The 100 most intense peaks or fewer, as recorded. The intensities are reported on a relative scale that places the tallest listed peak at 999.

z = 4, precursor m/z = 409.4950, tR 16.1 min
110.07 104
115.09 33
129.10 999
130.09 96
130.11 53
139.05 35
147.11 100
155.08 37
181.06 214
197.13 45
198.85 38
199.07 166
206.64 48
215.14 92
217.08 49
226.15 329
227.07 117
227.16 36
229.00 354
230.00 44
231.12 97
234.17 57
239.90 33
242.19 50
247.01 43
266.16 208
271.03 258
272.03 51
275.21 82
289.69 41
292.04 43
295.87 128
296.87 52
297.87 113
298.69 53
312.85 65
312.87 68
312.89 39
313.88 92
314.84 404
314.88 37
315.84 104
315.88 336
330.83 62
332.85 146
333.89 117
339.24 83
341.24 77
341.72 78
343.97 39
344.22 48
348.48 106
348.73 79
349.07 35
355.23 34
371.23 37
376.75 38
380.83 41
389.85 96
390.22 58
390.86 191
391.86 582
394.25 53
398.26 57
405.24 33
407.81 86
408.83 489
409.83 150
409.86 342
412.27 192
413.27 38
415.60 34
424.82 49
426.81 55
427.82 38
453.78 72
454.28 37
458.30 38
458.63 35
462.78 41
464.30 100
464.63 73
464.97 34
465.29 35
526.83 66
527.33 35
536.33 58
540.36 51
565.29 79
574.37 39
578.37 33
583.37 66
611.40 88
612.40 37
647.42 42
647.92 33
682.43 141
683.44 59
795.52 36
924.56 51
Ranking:
* EDPKIKEIAAKHKK - confident, 99%
PTMs: none
Molecular formula: C73H127N21O21
Theoretical neutral mass: 1633.9515 Da
Error: -0.4 ppm
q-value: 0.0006
Measured neutral mass: 1633.951 Da
Order not shown by the fragments: E1-D2
Explained peaks: 110.07 -> Imm-H; 129.10 -> y1-H2O; 130.09 -> y1-NH3; 130.11 -> y1-H2O M+1; 147.11 -> y1; 206.64 -> y3++; 217.08 -> a2; 227.07 -> b2-H2O; 275.21 -> y2; 339.24 -> PKI internal; 341.72 -> y6++; 348.48 -> y12++++; 348.73 -> y12++++ M+1; 371.23 -> IKE internal; 394.25 -> y3-H2O; 398.26 -> y7++; 405.24 -> prec-NH3++++; 412.27 -> y3; 413.27 -> y3 M+1; 453.78 -> y8-H2O++; 454.28 -> y8-H2O++ M+1; 462.78 -> y8++; 464.30 -> y12+++; 464.63 -> y12+++ M+1; 464.97 -> y12+++ M+2; 465.29 -> AKHK internal; 526.83 -> y9++; 527.33 -> y9++ M+1; 540.36 -> y4; 565.29 -> b5-H2O; 574.37 -> y10-H2O++; 583.37 -> y10++; 611.40 -> y5; 612.40 -> y5 M+1; 647.42 -> y11++; 647.92 -> y11++ M+1; 682.43 -> y6; 683.44 -> y6 M+1; 795.52 -> y7; 924.56 -> y8

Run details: The sample was taken from Homo sapiens. Recorded for this sample: material: tumor tissue; clinical group: clear cell renal cell carcinoma; extract: HLA class II peptides (Tü39 and L243 immunoprecipitation). No protease was used to prepare these peptides. MS2 spectra: HCD, acquired on LTQ Orbitrap.